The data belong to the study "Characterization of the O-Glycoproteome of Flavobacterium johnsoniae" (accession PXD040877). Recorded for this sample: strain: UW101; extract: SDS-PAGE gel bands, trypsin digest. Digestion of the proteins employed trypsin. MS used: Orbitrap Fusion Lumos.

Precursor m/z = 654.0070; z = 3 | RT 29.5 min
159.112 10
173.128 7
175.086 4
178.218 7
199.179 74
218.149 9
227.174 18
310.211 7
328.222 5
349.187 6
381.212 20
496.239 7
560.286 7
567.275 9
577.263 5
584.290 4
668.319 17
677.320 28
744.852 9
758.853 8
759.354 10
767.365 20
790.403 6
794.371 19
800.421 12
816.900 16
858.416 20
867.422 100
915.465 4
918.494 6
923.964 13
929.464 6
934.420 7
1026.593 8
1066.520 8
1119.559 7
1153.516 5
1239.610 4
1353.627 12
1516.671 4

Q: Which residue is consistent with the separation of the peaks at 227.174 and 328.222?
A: The observed gap, 101.048, agrees with the residue mass of threonine (T), 101.048.

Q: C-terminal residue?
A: The residue is lysine (K).

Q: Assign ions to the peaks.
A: 199.18 (a2), 218.15 (y2), 227.17 (b2), 310.21 (b3-H2O), 328.22 (b3), 381.21 (y3), 496.24 (y4), 567.28 (y5), 668.32 (y6), 758.85 (y13-NH3²⁺), 759.35 (y13-NH3²⁺+i), 767.37 (y13²⁺), 790.40 (b14²⁺), 816.90 (y14²⁺), 858.42 (y15-H2O²⁺), 867.42 (y15²⁺), 923.96 (y16²⁺), 934.42 (y8), 1026.59 (b9)

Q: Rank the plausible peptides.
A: LITVTNRIDEHTADYAK
Chance of being right: 99%
Next best: none

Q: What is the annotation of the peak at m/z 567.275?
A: The peak at m/z 567.275 comes from y5, that is, the last 5 residues (ADYAK), charge 1+.

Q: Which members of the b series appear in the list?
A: b2, b3, b9 and b14.